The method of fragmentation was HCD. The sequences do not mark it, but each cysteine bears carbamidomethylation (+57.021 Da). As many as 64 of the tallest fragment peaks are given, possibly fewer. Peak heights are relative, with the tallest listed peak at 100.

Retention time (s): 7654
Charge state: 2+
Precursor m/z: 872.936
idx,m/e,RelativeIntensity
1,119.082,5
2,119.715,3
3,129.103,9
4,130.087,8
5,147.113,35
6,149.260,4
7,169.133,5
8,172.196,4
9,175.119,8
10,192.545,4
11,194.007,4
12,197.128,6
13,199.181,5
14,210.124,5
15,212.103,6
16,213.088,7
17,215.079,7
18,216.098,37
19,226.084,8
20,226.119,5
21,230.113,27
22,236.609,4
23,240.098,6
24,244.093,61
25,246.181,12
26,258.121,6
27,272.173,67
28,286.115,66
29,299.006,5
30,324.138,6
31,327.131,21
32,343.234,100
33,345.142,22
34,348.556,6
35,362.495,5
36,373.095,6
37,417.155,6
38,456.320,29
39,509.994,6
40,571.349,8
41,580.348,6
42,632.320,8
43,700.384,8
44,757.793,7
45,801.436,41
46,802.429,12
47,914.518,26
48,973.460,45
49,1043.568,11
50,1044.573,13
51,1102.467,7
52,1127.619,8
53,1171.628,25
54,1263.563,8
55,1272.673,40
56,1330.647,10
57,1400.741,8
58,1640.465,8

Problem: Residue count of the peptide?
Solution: A total of 15 residues.

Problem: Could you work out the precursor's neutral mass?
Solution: Mass (neutral) 1743.857 Da, computed as (m/z − 1.00728) × 2.

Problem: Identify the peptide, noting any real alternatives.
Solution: NETQTQEITEDIPVK [99%]

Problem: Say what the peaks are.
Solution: y1-H2O at 129.103, y1-NH3 at 130.087, y1 at 147.113, PV-CO internal at 169.133, PV internal at 197.128, TQ-H2O internal at 212.103, a2 at 216.098, b2-H2O at 226.084, TQ internal at 230.113, b2 at 244.093, y2 at 246.181, b3-H2O at 327.131, y3 at 343.234, b3 at 345.142, y4 at 456.320, y5 at 571.349, y6 at 700.384, y7 at 801.436, y8 at 914.518, y9 at 1043.568, y9 13C at 1044.573, y10 at 1171.628, y11 at 1272.673, y12 at 1400.741

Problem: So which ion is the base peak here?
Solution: m/z 343.234 = y3; the last 3 residues (PVK), charge 1+.